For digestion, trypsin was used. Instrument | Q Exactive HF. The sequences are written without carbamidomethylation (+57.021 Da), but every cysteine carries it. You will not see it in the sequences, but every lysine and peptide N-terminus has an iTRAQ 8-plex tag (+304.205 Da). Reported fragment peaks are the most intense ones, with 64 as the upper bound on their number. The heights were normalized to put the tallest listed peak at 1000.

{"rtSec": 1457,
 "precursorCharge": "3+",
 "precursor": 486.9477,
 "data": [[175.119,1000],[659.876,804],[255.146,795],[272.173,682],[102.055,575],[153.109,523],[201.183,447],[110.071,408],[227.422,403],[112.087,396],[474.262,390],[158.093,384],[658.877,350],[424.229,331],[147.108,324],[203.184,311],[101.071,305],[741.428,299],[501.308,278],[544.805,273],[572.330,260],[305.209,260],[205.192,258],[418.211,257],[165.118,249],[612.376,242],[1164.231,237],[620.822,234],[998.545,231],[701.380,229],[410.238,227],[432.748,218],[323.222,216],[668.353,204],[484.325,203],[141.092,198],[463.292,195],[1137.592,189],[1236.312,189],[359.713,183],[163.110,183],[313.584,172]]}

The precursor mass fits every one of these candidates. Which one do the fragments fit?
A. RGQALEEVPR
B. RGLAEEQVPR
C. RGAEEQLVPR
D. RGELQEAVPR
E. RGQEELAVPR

Which one? C, RGAEEQLVPR. A count of matched b and y ions gives 4 for A, 4 for B, 7 for C, 4 for D and 4 for E.

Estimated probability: 99%
Assigned peaks: 101.071 immonium Q; 102.055 immonium E; 112.087 immonium R-NH3; 158.093 y1-NH3; 175.119 y1; 255.146 y2-NH3; 272.173 y2; 359.713 b4²⁺; 424.229 b5²⁺; 484.325 y4; 501.308 b2-NH3; 544.805 b7²⁺; 741.428 y6